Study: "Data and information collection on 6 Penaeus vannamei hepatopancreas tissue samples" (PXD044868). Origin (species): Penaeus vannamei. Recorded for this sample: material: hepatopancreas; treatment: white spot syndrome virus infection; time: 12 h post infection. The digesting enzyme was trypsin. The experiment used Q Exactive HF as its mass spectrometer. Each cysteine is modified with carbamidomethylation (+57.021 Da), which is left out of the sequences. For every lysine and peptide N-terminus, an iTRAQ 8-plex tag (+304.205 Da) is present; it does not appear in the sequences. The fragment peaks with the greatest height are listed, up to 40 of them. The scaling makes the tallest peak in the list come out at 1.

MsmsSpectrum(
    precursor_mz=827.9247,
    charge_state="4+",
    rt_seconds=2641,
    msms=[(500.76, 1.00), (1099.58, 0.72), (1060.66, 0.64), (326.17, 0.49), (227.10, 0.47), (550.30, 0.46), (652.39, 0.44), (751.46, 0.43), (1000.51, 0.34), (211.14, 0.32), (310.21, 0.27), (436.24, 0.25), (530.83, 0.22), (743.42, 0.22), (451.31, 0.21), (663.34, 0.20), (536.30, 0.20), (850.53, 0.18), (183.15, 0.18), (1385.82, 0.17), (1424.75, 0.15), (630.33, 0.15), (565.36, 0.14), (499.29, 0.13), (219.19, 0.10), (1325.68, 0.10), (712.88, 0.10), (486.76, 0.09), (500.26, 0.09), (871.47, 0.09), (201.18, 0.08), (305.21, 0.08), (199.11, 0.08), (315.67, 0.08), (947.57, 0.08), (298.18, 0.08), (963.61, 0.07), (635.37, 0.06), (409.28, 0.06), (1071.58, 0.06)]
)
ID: GHAASGDCIVSGWGALTEGGSSPSALQK
Probability: 60%
Precursor neutral mass: 3307.670 Da
Assignments:
y1 451.31
b2 499.29
y5 850.53
y6 947.57
y24-H2O(2+) 1325.68